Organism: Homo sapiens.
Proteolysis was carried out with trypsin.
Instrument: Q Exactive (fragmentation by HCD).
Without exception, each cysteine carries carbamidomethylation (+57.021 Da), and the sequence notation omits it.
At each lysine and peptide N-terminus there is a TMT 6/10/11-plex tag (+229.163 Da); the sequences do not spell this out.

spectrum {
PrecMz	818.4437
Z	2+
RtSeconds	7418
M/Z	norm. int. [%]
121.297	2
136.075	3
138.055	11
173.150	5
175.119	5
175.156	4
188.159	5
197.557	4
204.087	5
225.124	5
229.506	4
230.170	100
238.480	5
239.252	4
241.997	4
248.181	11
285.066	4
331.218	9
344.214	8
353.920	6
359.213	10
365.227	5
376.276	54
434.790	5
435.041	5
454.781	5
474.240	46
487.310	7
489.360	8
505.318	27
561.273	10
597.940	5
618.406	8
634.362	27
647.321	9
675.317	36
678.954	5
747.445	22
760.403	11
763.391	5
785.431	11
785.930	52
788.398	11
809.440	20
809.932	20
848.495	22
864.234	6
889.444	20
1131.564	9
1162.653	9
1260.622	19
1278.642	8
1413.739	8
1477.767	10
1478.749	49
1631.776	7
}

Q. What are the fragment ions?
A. whole tag = 230.17, y1 = 376.28, b2 = 474.24, b4 = 675.32, y3 = 634.36, y2 = 505.32, y4 = 747.45, y5 = 848.50, p-17^2 = 809.93, p-18^2 = 809.44, b6 = 889.44, b9 = 1260.62, b5 = 788.40, a5 = 760.40, b3 = 561.27, b1 = 359.21, b8 = 1131.56, a1 = 331.22, a4 = 647.32, y8 = 1162.65, y2-18 = 487.31

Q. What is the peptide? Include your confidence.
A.
  EDSNLTLQ(deam)EK, probability 99%

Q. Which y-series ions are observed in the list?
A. y1, y2, y3, y4, y5 and y8.

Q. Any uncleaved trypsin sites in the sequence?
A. No site was missed.

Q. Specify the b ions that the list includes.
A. b1, b2, b3, b4, b5, b6, b8 and b9.